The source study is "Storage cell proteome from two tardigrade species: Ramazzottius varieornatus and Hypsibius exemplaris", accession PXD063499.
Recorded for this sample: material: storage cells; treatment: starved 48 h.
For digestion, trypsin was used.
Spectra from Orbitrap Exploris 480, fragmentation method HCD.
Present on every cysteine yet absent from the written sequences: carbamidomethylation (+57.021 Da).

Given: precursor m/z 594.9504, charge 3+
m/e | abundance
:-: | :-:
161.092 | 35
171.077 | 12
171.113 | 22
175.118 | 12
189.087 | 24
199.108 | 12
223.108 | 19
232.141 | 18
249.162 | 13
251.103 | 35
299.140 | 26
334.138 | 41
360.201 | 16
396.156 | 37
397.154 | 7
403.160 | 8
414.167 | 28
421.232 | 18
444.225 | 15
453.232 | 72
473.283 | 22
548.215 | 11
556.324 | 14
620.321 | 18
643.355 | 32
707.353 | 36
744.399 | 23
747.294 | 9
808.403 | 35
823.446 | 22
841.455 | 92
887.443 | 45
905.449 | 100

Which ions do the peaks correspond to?
175.118 (y1 +R), 232.141 (y2 +G), 360.201 (y3 +Q), 473.283 (y4 +L), 620.321 (y5 +M[Oxidation]), 707.353 (y6 +S), 808.403 (y7 +T), 905.449 (y8 +P), 453.232 (y8²⁺), 189.087 (b2 +ST), 556.324 (y5-CH4SO), 643.355 (y6-CH4SO), 744.399 (y7-CH4SO), 841.455 (y8-CH4SO), 887.443 (y8-H2O), 421.232 (y8-CH4SO²⁺), 444.225 (y8-H2O²⁺), 171.077 (b2-H2O), 334.138 (b3-H2O), 747.294 (b6-H2O), 161.092 (a2), 171.113 (PT-CO internal), 199.108 (PT internal), 223.108 (YS-CO internal), 251.103 (YS internal), 396.156 (YYS-H2O internal), 414.167 (YYS internal)

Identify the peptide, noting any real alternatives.
STYYSYLPTSM[Oxidation]LQGR
Estimated probability: 99%

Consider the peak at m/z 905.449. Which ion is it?
You are looking at y8 at m/z 905.449, which corresponds to the last 8 residues (PTSMLQGR), charge 1+.

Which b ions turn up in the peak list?
b2.

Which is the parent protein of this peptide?
SEA domain-containing protein (RvY_16129-2, A0A1D1VXD7, Ramazzottius varieornatus), residues 912 to 926.